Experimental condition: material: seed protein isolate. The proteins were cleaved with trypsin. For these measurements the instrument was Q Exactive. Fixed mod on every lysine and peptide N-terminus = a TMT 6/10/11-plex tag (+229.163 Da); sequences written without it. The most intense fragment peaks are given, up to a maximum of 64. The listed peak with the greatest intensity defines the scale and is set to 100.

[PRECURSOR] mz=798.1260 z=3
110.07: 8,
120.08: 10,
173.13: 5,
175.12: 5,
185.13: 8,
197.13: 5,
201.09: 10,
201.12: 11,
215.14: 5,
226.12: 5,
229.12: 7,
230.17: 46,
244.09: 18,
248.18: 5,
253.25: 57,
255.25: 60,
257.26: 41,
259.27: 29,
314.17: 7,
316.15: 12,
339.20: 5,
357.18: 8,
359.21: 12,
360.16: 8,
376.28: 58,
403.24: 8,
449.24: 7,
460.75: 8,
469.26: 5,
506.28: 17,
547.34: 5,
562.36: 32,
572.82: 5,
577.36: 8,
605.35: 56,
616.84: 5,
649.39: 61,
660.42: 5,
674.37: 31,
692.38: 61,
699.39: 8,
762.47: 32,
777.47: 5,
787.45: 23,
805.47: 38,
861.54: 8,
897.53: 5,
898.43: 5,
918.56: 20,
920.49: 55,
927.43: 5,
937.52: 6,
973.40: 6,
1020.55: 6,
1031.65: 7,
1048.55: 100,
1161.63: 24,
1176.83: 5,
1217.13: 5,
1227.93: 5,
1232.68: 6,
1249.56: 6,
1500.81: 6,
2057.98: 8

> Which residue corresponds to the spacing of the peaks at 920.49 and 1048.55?
Measured gap 128.06 versus residue mass 128.06: a match to glutamine (Q).

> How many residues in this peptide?
17 residues in total.

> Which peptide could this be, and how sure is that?
EFVSLDQLAELGVLSWK, 0.99

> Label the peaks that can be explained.
F immonium: 120.08
internal SL-CO: 173.13
internal LA: 185.13
internal AE: 201.09
internal SL: 201.12
internal LD: 229.12
cleaved tag: 230.17
internal DQ: 244.09
internal LAE: 314.17
internal SLD: 316.15
internal LDQ: 357.18
b1: 359.21
y1: 376.28
b2: 506.28
y2: 562.36
a3: 577.36
b3: 605.35
y3: 649.39
b4-H2O: 674.37
b4: 692.38
y4: 762.47
a5: 777.47
b5-H2O: 787.45
b5: 805.47
y5: 861.54
y6: 918.56
b6: 920.49
a7: 1020.55
y7: 1031.65
b7: 1048.55
b8: 1161.63
b9: 1232.68

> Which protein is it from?
Acireductone dioxygenase (KIW84_065540, A0A9D4WFT0, Pisum sativum), residues 33 to 49.

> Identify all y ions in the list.
y1, y2, y3, y4, y5, y6 and y7.

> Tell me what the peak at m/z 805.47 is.
m/z 805.47 is b5: the first 5 residues (EFVSL), charge 1+.

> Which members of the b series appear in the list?
b1, b2, b3, b4, b5, b6, b7, b8 and b9.